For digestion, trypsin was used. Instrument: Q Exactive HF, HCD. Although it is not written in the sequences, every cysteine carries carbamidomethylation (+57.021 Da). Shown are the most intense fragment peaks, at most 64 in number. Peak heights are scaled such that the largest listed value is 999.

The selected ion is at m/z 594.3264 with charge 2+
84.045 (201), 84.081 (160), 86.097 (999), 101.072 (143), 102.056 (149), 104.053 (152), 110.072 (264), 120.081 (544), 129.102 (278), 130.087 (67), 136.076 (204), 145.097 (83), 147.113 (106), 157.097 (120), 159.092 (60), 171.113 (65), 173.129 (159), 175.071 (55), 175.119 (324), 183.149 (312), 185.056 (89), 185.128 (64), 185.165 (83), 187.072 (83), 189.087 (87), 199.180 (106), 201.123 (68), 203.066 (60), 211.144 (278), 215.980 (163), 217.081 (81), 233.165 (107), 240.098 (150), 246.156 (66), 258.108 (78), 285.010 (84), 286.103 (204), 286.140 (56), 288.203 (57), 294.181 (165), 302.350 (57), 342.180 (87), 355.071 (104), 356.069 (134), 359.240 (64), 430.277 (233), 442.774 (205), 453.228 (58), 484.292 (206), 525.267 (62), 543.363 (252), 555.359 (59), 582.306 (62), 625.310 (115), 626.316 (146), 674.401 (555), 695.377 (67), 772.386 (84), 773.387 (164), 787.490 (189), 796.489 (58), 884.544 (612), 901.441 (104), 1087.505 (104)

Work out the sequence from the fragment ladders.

For precursor m/z 594.3264 and charge 2+: neutral mass 1186.638 Da.

y-ion series, C-terminus onward, starting at 19.018 (water plus a proton):
y1 175.119: +156.101 = R
y2 246.156: +71.037 = A
y3 359.240: +113.084 = L/I
y4 430.277: +71.037 = A
y5 543.363: +113.086 = L/I
y6 674.401: +131.038 = M
y7 787.490: +113.089 = L/I
y8 884.544: +97.054 = P
Mass difference, last y ion to MH+: 303.10 = a gap (residues unknown)

The steps fix [303.10]PLMLALAR, where a mass stands for residues that they leave open. Any L could be I.

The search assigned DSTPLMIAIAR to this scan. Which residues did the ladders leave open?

DST accounts for the 303.10 gap (calc. 303.107).
Peptide mass: 1186.638 Da (calculated).

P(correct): 99%
Ion assignments:
y1	175.12
y2	246.16
y3	359.24
y4	430.28
y5	543.36
y6	674.40
y7	787.49
y8	884.54
y8^2	442.77
b2	203.07
y9-H2O^2	484.29
b2-H2O	185.06
b3-H2O	286.10
a2	175.07
int. PL-CO	183.15
int. IA	185.13
int. ST	189.09
int. PL	211.14
immonium L/I	86.10
immonium M	104.05
Probable co-eluting peptide: VGEQFTAMFR [z=2] - b2 157.10, b3 286.14, y3 453.23, y5 625.31, y6 772.39